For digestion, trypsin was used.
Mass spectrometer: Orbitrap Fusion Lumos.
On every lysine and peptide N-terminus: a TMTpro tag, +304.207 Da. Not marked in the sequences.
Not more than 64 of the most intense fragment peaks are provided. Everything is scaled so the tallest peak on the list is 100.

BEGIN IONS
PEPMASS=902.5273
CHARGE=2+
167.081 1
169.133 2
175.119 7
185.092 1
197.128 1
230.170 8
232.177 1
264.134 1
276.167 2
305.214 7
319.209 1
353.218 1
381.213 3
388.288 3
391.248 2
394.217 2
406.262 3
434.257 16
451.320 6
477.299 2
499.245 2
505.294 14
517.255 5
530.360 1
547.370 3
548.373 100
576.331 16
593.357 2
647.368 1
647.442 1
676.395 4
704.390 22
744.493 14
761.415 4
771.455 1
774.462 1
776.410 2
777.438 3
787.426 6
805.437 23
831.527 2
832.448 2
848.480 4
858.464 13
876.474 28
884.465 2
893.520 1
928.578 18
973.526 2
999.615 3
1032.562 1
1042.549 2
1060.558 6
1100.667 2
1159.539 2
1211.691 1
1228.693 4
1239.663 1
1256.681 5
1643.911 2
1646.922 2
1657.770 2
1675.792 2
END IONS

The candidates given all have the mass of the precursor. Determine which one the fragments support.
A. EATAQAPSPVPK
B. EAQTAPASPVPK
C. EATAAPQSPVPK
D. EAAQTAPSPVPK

EAAQTAPSPVPK, labeled D. Count of matched b and y ions: 14 for A, 12 for B, 10 for C and 17 for D.

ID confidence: 99%
Fragment matches:
548.373 y2
876.474 b6
805.437 b5
704.390 b4
928.578 y6
434.257 b1
576.331 b3
744.493 y4
505.294 b2
858.464 b6-H2O
305.214 intact tag
1060.558 b8
787.426 b5-H2O
451.320 y1
1256.681 b10
848.480 a6
676.395 a4
1228.693 a10
406.262 a1
999.615 y7
381.213 int PSPV
777.438 a5
1042.549 b8-H2O
477.299 a2
831.527 y5
973.526 b7
169.133 int PV-CO
1100.667 y8
1032.562 a8
647.442 y3
1239.663 b10-NH3
185.092 int PS
530.360 y2-H2O
167.081 int PS-H2O
893.520 precursor-H2O^2
197.128 int PV
1211.691 y9-NH3